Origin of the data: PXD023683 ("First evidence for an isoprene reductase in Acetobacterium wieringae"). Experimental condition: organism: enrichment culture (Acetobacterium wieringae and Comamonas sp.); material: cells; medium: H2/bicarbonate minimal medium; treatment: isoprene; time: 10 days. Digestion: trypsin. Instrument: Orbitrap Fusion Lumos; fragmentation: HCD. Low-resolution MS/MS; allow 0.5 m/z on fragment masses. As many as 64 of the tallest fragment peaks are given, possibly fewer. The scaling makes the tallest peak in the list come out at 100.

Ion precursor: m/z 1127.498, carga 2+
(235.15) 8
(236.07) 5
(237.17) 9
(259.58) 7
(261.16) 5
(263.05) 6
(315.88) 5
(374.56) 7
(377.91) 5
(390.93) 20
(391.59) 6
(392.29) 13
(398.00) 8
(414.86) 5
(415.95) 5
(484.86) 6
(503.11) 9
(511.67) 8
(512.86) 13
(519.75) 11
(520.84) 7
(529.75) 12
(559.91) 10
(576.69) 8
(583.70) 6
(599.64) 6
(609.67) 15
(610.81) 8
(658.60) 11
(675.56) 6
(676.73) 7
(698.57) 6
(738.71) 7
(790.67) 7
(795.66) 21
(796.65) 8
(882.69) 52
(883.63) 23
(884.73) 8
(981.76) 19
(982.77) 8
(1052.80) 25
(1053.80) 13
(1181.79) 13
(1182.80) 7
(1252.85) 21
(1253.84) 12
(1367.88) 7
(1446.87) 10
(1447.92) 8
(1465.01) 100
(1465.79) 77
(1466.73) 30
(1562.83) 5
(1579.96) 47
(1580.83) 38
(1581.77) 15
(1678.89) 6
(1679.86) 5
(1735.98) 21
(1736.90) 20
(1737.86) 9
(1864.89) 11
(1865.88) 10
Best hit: NFQEGVDPDAEAVSGETMTEK, 0.99
Formula: C93H144N24O39S
Calculated mass: 2252.9743 Da
Explained intensity: 58%
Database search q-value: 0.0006
Observed mass: 2252.981 Da
Peak annotations:
- b(5), 576.69
- y(5), 609.67
- y(5) iso1, 610.81
- b(6)-NH3, 658.60
- b(6), 675.56
- y(6), 738.71
- y(7), 795.66
- y(7) iso1, 796.65
- y(8), 882.69
- y(8) iso1, 883.63
- y(9), 981.76
- y(9) iso1, 982.77
- y(10), 1052.80
- y(10) iso1, 1053.80
- y(11), 1181.79
- y(11) iso1, 1182.80
- y(12), 1252.85
- y(12) iso1, 1253.84
- y(13), 1367.88
- y(14)-H2O, 1446.87
- y(14), 1465.01
- y(15)-NH3, 1562.83
- y(15), 1579.96
- y(15) iso1, 1580.83
- y(16), 1678.89
- y(16) iso1, 1679.86
- y(17), 1735.98
- y(17) iso1, 1736.90